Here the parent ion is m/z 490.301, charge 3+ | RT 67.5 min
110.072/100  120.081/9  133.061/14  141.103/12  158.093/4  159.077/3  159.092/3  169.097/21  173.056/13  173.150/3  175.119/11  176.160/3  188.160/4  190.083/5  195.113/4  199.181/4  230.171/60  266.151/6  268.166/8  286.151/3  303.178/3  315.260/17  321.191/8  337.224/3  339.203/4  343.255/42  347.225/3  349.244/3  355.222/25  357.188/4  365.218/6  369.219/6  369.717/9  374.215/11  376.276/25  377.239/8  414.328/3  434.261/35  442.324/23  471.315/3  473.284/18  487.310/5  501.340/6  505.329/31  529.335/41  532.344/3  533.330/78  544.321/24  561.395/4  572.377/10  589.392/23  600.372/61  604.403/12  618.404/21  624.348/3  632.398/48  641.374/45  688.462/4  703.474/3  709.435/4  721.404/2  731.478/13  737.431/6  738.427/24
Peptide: [TMT6plex]-FGVVVPPAVAGAR (very high)
Chemical formula: C66[13C]4H114N17[15N]O16; Theoretical neutral mass: 1467.8765 Da; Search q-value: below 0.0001; Protein's organism: Mus musculus; Measured neutral mass: 1467.881 Da; Order not fixed by the main ion series: G11-A12
Fragment matches: y1 175.119, y3 303.178, y4 374.215, y5 473.284, y6 544.321, y7 641.374, y7²⁺ 321.191, y8 738.427, y8²⁺ 369.717, b1 377.239, b2 434.261, b3 533.330, b4 632.398, y1-NH3 158.093, y3-NH3 286.151, y4-NH3 357.188, y7-NH3 624.348, y8-NH3 721.404, a1 349.244, a4 604.403, int. PPA 266.151, int. PAV 268.166, int. PAVA 339.203, int. VPPA 365.218, immonium F 120.081, tag ion 230.171

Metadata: organism=Mus musculus. Sample details: material: skeletal muscle. Digestion protease: trypsin. What were the spectra measured on? Q Exactive HF.